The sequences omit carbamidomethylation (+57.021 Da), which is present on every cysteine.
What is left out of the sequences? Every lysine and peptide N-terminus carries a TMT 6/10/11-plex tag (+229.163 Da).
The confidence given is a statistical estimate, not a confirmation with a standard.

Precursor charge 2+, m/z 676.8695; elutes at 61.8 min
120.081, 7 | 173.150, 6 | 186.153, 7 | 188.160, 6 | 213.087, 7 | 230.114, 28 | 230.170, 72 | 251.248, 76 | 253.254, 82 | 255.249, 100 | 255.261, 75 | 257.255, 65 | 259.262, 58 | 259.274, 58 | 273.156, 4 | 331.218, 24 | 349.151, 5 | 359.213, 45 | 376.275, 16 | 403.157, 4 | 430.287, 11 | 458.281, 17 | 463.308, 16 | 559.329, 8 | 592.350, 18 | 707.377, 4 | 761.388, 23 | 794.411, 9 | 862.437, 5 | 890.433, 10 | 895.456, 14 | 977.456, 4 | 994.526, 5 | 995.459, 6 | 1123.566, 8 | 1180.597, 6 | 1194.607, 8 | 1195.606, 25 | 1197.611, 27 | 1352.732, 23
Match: EVTSDESK - high
Modified residues: only the fixed ones; Elemental formula: C51[13C]8H99N11[15N]2O22; Precursor error: +0.6 ppm; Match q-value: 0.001; Species: Mytilus galloprovincialis
Fragment annotation:
120.081, 7 <none> | 173.150, 6 <none> | 186.153, 7 <none> | 188.160, 6 <none> | 213.087, 7 <none> | 230.114, 28 <none> | 230.170, 72 <cleaved tag> | 251.248, 76 <none> | 253.254, 82 <none> | 255.249, 100 <none> | 255.261, 75 <none> | 257.255, 65 <none> | 259.262, 58 <none> | 259.274, 58 <none> | 273.156, 4 <none> | 331.218, 24 <a1> | 349.151, 5 <none> | 359.213, 45 <b1> | 376.275, 16 <y1> | 403.157, 4 <none> | 430.287, 11 <a2> | 458.281, 17 <b2> | 463.308, 16 <y2> | 559.329, 8 <b3> | 592.350, 18 <y3> | 707.377, 4 <y4> | 761.388, 23 <b5> | 794.411, 9 <y5> | 862.437, 5 <a6> | 890.433, 10 <b6> | 895.456, 14 <y6> | 977.456, 4 <b7> | 994.526, 5 <y7> | 995.459, 6 <none> | 1123.566, 8 <none> | 1180.597, 6 <none> | 1194.607, 8 <none> | 1195.606, 25 <none> | 1197.611, 27 <none> | 1352.732, 23 <prec>

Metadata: The origin of the sample is Mytilus galloprovincialis. Digestion: trypsin. The data come from LTQ Orbitrap Elite.